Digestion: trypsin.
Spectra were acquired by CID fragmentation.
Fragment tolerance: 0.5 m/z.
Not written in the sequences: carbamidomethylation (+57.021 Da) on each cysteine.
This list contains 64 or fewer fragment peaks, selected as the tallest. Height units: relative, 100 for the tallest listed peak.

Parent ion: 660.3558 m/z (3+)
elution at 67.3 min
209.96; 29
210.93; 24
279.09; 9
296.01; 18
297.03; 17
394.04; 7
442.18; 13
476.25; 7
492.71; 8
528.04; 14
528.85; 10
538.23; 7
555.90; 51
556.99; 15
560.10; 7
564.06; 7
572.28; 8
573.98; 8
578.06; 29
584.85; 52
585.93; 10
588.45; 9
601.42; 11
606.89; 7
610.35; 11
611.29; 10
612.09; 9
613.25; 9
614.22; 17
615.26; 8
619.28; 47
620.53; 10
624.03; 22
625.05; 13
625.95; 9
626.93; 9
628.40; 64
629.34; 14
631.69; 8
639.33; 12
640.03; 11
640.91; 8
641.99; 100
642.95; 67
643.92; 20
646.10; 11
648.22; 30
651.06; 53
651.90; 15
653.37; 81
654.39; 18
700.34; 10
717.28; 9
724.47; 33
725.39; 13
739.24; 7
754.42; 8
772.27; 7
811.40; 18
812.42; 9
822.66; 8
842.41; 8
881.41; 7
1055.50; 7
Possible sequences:
#1 NAETAAAAAAAAALSAPPAAVAK (90%)
Mods: none | Elemental formula: C85H143N25O29 | Theoretical neutral mass: 1978.0484 Da | Precursor error: -1.4 ppm | Observed mass: 1978.046 Da | Order taken from the database: N1-A8, P17-V21, A22-K23
Fragment annotation: 442.18 (y5-NH3+), 492.71 (b12++), 538.23 (y6-H2O+), 584.85 (b14++), 619.28 (b15-H2O++), 628.40 (b15++), 653.37 (y7+), 654.39 (y7+ isotope), 700.34 (b8+), 724.47 (y8+), 725.39 (y8+ isotope), 754.42 (b9-NH3+), 811.40 (y9+), 812.42 (y9+ isotope), 842.41 (b10+), 881.41 (b21++), 1055.50 (b13+)